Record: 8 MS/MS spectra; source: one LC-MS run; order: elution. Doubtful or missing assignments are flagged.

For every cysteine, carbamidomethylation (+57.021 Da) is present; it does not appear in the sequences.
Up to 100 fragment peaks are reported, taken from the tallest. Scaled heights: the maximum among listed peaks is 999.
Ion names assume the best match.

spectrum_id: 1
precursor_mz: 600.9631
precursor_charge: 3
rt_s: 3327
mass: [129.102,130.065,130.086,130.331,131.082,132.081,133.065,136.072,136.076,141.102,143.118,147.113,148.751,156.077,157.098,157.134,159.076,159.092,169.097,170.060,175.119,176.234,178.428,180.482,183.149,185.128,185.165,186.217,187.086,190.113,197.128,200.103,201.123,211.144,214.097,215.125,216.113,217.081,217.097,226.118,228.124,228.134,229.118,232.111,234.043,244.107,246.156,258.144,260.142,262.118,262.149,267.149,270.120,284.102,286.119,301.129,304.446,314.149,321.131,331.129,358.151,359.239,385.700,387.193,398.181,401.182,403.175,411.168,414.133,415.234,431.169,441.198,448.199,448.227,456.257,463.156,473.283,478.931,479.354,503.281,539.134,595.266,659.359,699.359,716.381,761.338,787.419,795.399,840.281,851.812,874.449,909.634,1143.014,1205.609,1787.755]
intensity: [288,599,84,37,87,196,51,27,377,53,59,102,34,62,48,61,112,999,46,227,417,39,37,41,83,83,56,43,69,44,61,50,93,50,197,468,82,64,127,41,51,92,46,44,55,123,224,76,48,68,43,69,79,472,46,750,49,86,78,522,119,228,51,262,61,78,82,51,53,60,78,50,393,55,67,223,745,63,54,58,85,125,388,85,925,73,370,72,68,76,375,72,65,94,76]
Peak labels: 175.119 y1 +R; 246.156 y2 +A; 359.239 y3 +I; 473.283 y4 +N; 659.359 y5 +W; 716.381 y6 +G; 787.419 y7 +A; 874.449 y8 +S; 1205.609 y11 +PSF; 301.129 b2 +WN; 448.199 b3 +F; 595.266 b4 +F; 456.257 y4-NH3; 699.359 y6-NH3; 385.700 y7-NH3++; 284.102 b2-NH3; 431.169 b3-NH3; 761.338 b6-H2O; 131.082 internal SA-CO; 157.134 internal IA-CO; 159.076 internal SA; 185.128 internal IA; 216.113 internal GW-CO; 228.134 internal NI; 244.107 internal GW; 262.118 internal NF; 358.151 internal GWN; 159.092 W immonium
Best candidate: WNFFPSFSAGWNIAR via the M+1 peak
Chance of being right: 99%
Backbone bonds with an ion: 11 of 14
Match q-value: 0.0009
Precursor neutral mass: 1799.867 Da (M+1 peak)
Residues the ladder does not order: W1-N2, P5-F7

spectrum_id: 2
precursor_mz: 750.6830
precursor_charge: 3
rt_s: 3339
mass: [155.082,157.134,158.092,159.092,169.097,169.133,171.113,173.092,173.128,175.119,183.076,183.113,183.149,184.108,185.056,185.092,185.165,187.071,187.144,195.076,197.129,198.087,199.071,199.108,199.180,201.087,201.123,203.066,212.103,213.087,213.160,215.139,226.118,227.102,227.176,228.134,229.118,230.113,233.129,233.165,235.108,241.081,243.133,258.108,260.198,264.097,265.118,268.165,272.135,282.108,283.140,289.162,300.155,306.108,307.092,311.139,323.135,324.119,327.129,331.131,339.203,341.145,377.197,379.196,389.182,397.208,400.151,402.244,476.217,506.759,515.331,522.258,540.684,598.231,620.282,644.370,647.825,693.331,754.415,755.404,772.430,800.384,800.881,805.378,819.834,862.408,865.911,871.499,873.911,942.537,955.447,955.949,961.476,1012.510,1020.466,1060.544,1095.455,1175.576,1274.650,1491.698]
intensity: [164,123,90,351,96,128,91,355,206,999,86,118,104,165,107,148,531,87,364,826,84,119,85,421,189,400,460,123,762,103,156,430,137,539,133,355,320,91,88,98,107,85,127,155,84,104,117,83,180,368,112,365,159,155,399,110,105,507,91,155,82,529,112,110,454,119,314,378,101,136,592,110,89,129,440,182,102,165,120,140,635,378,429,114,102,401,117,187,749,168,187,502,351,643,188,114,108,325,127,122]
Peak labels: 175.119 y1 +R; 289.162 y2 +N; 402.244 y3 +I; 515.331 y4 +L; 644.370 y5 +E; 772.430 y6 +Q; 871.499 y7 +V; 942.537 y8 +A; 800.384 y13++; 873.911 y14++ +F; 955.447 y15++ +Y; 212.103 b2 +NP; 341.145 b3 +E; 158.092 y1-NH3; 272.135 y2-NH3; 754.415 y6-H2O; 755.404 y6-NH3; 195.076 b2-NH3; 323.135 b3-H2O; 324.119 b3-NH3; 184.108 a2; 800.881 y13++ M+1
Best candidate: NPEYFVDCFNAVQELINR, carrying a sodium ion in place of a proton (+21.982 Da) at an undetermined site
Chance of being right: 90%
Precursor neutral mass: 2249.027 Da

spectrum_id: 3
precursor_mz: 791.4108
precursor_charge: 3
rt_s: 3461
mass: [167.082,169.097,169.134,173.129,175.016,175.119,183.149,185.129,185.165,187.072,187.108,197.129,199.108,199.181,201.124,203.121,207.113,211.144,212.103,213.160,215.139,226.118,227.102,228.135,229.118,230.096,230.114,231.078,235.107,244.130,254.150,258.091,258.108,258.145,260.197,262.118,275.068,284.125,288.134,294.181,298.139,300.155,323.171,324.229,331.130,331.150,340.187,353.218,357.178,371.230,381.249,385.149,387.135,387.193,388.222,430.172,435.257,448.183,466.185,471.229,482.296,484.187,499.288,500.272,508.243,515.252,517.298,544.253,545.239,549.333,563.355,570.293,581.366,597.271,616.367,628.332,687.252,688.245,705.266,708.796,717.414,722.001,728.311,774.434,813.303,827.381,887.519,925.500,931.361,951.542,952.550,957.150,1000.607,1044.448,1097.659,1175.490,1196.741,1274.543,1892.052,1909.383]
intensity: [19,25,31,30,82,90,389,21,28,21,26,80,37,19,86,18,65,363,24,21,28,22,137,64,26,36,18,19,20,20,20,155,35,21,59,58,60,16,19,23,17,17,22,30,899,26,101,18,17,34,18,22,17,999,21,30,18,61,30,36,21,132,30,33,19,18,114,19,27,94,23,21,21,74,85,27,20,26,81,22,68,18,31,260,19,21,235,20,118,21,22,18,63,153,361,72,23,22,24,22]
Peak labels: 260.197 y2 +LK; 517.298 y4 +QE; 616.367 y5 +V; 717.414 y6 +T; 774.434 y7 +G; 887.519 y8 +I; 1000.607 y9 +L; 1097.659 y10 +P; 549.333 y10++; 187.072 b2 +EG; 448.183 b4 +FN; 545.239 b5 +P; 705.266 b6 +C; 931.361 b8 +PE; 1044.448 b9 +I; 1175.490 b10 +M; 1274.543 b11 +V; 371.230 y3-H2O; 499.288 y4-H2O; 500.272 y4-NH3; 435.257 y8-H2O++; 430.172 b4-H2O; 687.252 b6-H2O; 688.245 b6-NH3; 258.145 internal GTV; 324.229 internal PLI; 340.187 internal PEI; 357.178 internal VQE; 381.249 internal PLIG; 387.135 internal CPE; 471.229 internal PEIM; 482.296 internal PLIGT; 484.187 internal PCPE; 570.293 internal PEIMV; 581.366 internal PLIGTV; 597.271 internal PCPEI; 728.311 internal PCPEIM
Best candidate: EGFNPCPEIMVPLIGTVQELK via the M+1 peak
Chance of being right: 99%
Backbone bonds with an ion: 15 of 20
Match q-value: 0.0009
Precursor neutral mass: 2371.211 Da (M+1 peak)
Residues the ladder does not order: E1-G2, F3-N4, P7-E8, Q18-E19, L20-K21

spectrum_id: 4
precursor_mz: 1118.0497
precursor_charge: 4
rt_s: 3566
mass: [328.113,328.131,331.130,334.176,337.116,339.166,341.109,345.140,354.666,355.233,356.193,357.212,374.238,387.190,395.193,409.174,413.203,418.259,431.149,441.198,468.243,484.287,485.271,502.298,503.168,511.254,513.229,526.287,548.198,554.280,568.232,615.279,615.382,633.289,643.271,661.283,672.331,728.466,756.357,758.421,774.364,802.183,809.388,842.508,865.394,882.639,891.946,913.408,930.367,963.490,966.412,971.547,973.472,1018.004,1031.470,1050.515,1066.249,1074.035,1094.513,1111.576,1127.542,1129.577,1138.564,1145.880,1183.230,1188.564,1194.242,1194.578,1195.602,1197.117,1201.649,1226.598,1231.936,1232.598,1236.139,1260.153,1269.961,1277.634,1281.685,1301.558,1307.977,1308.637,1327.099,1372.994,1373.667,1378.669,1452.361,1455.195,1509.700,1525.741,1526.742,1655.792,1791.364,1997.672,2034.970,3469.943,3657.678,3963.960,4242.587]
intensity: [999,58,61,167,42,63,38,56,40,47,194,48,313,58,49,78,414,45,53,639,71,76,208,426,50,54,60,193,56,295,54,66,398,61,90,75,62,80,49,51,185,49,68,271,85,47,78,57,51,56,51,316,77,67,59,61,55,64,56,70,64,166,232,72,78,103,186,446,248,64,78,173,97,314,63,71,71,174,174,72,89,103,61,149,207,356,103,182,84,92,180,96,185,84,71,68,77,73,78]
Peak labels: 374.238 y3 +NLK; 502.298 y4 +Q; 615.382 y5 +I; 728.466 y6 +I; 842.508 y7 +N; 971.547 y8 +E; 1281.685 y10 +YF; 1525.741 y12 +DE; 891.946 y14++ +KE; 973.472 y15++ +Y; 1050.515 y25+++; 334.176 b3 +IGY; 661.283 b6 +PDD; 774.364 b7 +I; 357.212 y3-NH3; 484.287 y4-H2O; 485.271 y4-NH3; 643.271 b6-H2O; 756.357 b7-H2O; 1655.792 b15-NH3; 1031.470 b18-NH3++; 633.289 a6; 328.113 internal PDD; 355.233 internal IIQ; 356.193 internal IQN; 431.149 internal SNDN; 441.198 internal PDDI; 554.280 internal PDDII; 1526.742 y12 M+1
Best candidate: IGYPDDIISNDNKLNNEYLELSYKEDEYFENIIQNLK via the M+3 peak
Chance of being right: 35%
Other candidates: IGYPDDIISNDNKLNN(deam)EYLELSYKEDEYFENIIQNLK via the M+2 peak (prob. 25%); IGYPDDIISNDNKLN(deam)NEYLELSYKEDEYFENIIQNLK via the M+2 peak (prob. 20%)
The extra dalton could be deamidation or an isotope peak.
Precursor neutral mass: 4468.170 Da (M+3 peak)

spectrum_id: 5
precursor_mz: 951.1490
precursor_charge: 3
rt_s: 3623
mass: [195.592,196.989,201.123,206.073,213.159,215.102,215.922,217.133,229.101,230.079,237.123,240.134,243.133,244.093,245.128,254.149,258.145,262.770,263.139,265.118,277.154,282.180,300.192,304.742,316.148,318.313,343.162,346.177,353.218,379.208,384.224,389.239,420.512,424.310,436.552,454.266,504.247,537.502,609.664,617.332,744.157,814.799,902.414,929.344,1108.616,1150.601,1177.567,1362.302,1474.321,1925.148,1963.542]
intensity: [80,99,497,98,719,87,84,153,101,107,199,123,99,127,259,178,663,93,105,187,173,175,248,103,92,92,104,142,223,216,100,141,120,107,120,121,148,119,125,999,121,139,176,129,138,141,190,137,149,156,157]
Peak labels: 389.239 y3 +IEK; 617.332 y5 +PM; 902.414 y14++; 213.159 b2 +VI; 300.192 b3 +S; 258.145 y2-H2O; 282.180 b3-H2O; 353.218 b4-H2O
Best candidate: VISAVTYIISM(ox)FEDDKELYPMIEK via the M+1 peak
Chance of being right: 90%
Backbone bonds with an ion: 5 of 23
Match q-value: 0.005
Precursor neutral mass: 2850.425 Da (M+1 peak)
Residues the ladder does not order: V1-I2, A4-S10, M11-Y19, P20-M21, I22-K24

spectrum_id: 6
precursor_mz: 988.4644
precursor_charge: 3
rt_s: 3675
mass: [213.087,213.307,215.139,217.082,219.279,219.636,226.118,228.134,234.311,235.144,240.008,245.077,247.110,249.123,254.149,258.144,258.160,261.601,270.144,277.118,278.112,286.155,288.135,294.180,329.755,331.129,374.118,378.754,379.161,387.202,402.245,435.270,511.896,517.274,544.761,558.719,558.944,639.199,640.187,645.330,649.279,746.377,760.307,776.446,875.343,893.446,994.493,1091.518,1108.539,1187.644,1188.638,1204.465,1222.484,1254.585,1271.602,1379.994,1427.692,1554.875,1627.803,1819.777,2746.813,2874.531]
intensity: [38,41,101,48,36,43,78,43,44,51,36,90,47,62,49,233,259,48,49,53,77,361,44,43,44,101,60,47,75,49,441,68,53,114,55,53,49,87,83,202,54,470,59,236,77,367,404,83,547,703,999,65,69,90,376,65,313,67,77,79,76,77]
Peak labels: 402.245 y3 +NLR; 517.274 y4 +D; 645.330 y5 +Q; 746.377 y6 +T; 893.446 y7 +F; 994.493 y8 +T; 1108.539 y9 +N; 1271.602 y10 +Y; 1427.692 y12 +GV; 1627.803 y14 +SL; 286.155 b2 +VW; 387.202 b3 +T; 1222.484 b10; 1091.518 y9-NH3; 258.160 a2; 217.082 internal TD; 228.134 internal NL; 245.077 internal ED; 249.123 internal TF; 258.144 internal SLG; 277.118 internal FE; 278.112 internal YN; 288.135 internal WT; 374.118 internal EDE; 379.161 internal YNT
Best candidate: VWTDFEDEEALSLGVYNTFTQDNLR via the M+1 peak
Chance of being right: 99%
Backbone bonds with an ion: 13 of 24
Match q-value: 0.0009
Precursor neutral mass: 2962.371 Da (M+1 peak)
Residues the ladder does not order: V1-W2, D4-A10, S12-L13, G14-V15, N23-R25

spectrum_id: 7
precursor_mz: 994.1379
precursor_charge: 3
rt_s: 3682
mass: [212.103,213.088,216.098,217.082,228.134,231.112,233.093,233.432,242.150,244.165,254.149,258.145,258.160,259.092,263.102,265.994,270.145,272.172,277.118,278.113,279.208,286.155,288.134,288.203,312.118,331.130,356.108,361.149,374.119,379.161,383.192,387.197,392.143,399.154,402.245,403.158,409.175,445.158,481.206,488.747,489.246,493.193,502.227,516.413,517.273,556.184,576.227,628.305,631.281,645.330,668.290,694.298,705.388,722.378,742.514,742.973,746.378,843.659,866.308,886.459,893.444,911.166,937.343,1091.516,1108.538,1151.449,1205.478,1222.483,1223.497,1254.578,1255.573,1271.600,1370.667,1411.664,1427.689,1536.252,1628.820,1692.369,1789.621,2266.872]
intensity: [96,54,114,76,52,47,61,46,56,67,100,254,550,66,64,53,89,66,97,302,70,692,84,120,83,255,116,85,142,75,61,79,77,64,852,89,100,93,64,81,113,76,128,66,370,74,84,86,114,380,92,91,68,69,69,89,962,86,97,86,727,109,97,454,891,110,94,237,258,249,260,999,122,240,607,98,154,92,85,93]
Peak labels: 288.203 y2 +LR; 402.245 y3 +N; 517.273 y4 +D; 645.330 y5 +Q; 746.378 y6 +T; 286.155 b2 +VW; 387.197 b3 +T; 502.227 b4 +D; 1151.449 b9; 1222.483 b10 +A; 628.305 y5-NH3; 631.281 b5-H2O; 258.160 a2; 258.145 internal SLG; 356.108 internal EDE-H2O; 361.149 internal YNT-H2O; 374.119 internal EDE; 379.161 internal YNT; 392.143 internal DFE; 403.158 internal WTD; 445.158 internal DEEA; 493.193 internal TDFE
Best candidate: VWTDFEDEEALSLGVYNTYTQDNLR via the M+2 peak
Chance of being right: 85%
Backbone bonds with an ion: 10 of 24
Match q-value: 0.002
Precursor neutral mass: 2979.392 Da (M+2 peak)
Residues the ladder does not order: V1-W2, F5-E9, L11-Y19, L24-R25

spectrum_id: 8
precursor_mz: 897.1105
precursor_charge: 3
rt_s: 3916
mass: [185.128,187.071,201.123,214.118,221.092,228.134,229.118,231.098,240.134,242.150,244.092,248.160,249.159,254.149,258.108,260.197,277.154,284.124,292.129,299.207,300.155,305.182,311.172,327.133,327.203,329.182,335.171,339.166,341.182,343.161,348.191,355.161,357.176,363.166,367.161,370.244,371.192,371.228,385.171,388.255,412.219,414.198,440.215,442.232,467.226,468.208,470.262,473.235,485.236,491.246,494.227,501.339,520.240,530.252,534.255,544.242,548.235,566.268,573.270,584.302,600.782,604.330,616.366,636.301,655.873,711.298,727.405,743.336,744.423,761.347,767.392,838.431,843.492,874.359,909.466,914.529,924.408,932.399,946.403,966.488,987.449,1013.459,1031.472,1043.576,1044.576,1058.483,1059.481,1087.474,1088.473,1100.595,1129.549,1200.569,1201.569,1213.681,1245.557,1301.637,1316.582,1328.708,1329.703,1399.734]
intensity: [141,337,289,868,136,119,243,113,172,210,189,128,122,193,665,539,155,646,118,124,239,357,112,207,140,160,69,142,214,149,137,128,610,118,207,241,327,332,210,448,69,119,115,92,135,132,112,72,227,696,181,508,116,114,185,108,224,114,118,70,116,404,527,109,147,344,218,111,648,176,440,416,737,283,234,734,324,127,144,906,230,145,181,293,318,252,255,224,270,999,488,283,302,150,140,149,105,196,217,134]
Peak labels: 248.160 y2 +TK; 305.182 y3 +G; 491.246 y5 +GE; 604.330 y6 +I; 767.392 y7 +Y; 838.431 y8 +A; 909.466 y9 +A; 966.488 y10 +G; 1129.549 y11 +Y; 1301.637 y13 +TA; 214.118 b3 +GGV; 327.203 b4 +L; 442.232 b5 +D; 573.270 b6 +M; 932.399 b9 +ETE; 1031.472 b10 +V; 473.235 y5-H2O; 1013.459 b10-H2O; 299.207 a4; 244.092 internal GEG; 292.129 internal AYG; 300.155 internal IGE; 348.191 internal AYI; 357.176 internal IGEG; 363.166 internal AYGA
Best candidate: GGVLDMETEVVSGLTAYGAAYIGEGTK via the M+1 peak
Chance of being right: 99%
Backbone bonds with an ion: 16 of 26
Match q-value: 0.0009
Precursor neutral mass: 2688.310 Da (M+1 peak)
Residues the ladder does not order: G1-V3, E7-E9, V11-L14, T15-A16, G23-E24, T26-K27

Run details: Protease: trypsin. Instrument used: Q Exactive. Fragmentation used: HCD.